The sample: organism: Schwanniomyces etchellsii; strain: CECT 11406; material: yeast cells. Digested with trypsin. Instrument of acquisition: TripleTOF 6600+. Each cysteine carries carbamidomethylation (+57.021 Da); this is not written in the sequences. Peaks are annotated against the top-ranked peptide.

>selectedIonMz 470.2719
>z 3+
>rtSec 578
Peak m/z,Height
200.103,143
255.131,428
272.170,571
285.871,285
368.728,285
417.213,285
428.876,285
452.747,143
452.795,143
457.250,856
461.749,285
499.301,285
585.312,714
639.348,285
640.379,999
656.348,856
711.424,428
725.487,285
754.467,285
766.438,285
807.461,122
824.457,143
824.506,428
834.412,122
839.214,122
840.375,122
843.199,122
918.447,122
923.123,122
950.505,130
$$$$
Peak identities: int(AQ) 200.103, y2 272.170, b6-NH3++ 368.728, y4 457.250, y5 585.312, y11-H2O++ 639.348, b5 640.379, y6 656.348, b7-NH3 807.461, b7 824.506
Matches:
1) LLREQIAQGQPR [0.90]
PTMs: none; Monoisotopic mass: 1407.7946 Da; Error: -0.5 ppm; Intensity explained: 54%; Bond coverage: 5 of 11; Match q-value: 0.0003; Residues whose order the peaks leave open: L1-Q5, G9-Q10, P11-R12